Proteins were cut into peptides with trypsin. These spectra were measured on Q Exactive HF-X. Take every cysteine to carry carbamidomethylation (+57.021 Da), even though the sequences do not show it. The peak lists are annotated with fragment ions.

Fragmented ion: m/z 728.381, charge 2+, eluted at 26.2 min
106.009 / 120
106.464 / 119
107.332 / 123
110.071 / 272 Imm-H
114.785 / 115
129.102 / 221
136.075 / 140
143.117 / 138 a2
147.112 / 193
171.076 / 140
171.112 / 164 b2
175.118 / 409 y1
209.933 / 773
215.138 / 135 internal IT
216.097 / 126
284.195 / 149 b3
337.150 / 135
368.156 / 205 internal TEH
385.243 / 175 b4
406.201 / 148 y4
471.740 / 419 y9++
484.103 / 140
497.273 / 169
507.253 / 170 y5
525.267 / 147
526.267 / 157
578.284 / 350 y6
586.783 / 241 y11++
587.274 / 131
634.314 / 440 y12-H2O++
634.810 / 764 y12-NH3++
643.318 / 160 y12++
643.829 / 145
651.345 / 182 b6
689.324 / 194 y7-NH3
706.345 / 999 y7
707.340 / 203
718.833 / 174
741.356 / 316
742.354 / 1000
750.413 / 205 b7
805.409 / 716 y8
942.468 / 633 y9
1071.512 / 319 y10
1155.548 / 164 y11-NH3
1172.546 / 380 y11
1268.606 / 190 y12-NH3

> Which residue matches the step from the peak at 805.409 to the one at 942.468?
Difference 137.059, in line with histidine (H) (residue mass 137.059).

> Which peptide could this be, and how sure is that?
GLITEHVQATGSSR
Confidence: high
Other possibilities: -

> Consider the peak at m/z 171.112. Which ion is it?
Peak m/z 171.112 -> b2: the first 2 residues (GL), charge 1+.

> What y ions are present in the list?
y1, y4, y5, y6, y7, y8, y9, y10, y11 and y12.